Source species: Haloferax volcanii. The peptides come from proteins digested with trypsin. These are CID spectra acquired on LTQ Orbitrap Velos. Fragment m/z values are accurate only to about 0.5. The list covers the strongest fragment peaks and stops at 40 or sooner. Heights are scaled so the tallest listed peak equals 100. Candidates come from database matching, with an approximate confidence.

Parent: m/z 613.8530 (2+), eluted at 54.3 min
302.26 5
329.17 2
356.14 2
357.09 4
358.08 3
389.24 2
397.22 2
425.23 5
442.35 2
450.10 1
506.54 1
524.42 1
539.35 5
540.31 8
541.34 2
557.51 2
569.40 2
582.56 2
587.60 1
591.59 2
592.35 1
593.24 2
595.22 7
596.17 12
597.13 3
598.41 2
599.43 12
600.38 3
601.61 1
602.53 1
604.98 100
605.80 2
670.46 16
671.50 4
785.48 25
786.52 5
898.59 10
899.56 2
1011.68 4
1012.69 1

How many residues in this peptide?
11 residues.

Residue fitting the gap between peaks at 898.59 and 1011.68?
Taking the difference yields 113.09, in agreement with leucine or isoleucine (L/I), residue mass 113.08.

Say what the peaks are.
y3 (389.24); y5 (599.43); y6 (670.46); y7 (785.48); y8 (898.59); y9 (1011.68); b3 (329.17); b4 (442.35); b4-NH3 (425.23); b5-H2O (539.35); b5-NH3 (540.31); prec-H2O++ (604.98); b5-NH3 M+1 (541.34); y6 M+1 (671.50); y7 M+1 (786.52); y8 M+1 (899.56); y9 M+1 (1012.69)

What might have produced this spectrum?
QSLLDAPIIEK (0.99)